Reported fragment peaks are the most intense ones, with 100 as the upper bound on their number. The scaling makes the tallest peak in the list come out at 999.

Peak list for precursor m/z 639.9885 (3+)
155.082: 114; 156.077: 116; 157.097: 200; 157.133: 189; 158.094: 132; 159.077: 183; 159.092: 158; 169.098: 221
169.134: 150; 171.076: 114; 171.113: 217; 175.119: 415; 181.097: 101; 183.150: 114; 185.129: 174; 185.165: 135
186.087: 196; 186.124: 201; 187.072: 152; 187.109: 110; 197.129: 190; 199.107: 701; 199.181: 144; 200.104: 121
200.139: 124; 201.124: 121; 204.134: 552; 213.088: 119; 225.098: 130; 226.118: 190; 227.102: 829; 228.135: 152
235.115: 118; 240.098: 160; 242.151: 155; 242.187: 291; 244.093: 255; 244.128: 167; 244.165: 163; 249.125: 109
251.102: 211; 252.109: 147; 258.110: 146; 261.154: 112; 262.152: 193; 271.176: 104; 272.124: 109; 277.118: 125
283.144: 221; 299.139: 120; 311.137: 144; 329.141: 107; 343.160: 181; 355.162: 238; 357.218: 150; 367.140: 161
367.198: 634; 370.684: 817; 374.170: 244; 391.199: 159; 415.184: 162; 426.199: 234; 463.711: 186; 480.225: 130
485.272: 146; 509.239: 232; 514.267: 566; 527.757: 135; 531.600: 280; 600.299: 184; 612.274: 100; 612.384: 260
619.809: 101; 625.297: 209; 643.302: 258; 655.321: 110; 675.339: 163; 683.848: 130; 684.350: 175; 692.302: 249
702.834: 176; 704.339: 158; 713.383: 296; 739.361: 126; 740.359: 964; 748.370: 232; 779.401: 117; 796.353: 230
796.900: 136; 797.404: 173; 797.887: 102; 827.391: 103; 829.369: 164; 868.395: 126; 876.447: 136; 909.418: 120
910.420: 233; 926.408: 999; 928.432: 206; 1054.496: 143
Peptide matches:
1. [Gln->pyro-Glu]-QTLPEQALKPHWDESR [near certain]
Modified residues: cyclisation to pyroglutamate on the N-terminus
Monoisotopic mass: 1916.9381 Da
Precursor mass error: +2.9 ppm
Matched intensity: 24%
From protein: Alkylhydroperoxidase AhpD core (Rmet_4347, Q1LF64)
Location: 75-90
Taxon: Cupriavidus metallidurans
Precursor neutral mass: 1916.944 Da
Order taken from the database: Q1-T2, Q6-L8, W12-D13
Peak assignments:
mz,ion
158.09,y1-NH3
159.09,immonium W
175.12,y1
213.09,b2
262.15,y2
355.16,int PEQ
374.17,y3-NH3
391.20,y3
415.18,y6++
426.20,int PEQA
463.71,y7++
527.76,y8++
531.60,y13+++
675.34,y11-NH3++
683.85,y11++
684.35,y11++ isotope
692.30,y5
739.36,y12-H2O++
748.37,y12++
796.90,y13++
797.40,y13++ isotope
829.37,y6
926.41,y7

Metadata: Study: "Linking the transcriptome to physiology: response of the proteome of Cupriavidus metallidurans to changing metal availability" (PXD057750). The origin of the sample is Cupriavidus metallidurans CH34. Sample conditions: medium: Tris-buffered mineral salt medium with sodium gluconate. Protein cleavage by trypsin. Fragmentation was carried out by HCD, with Orbitrap Exploris 480 as the instrument.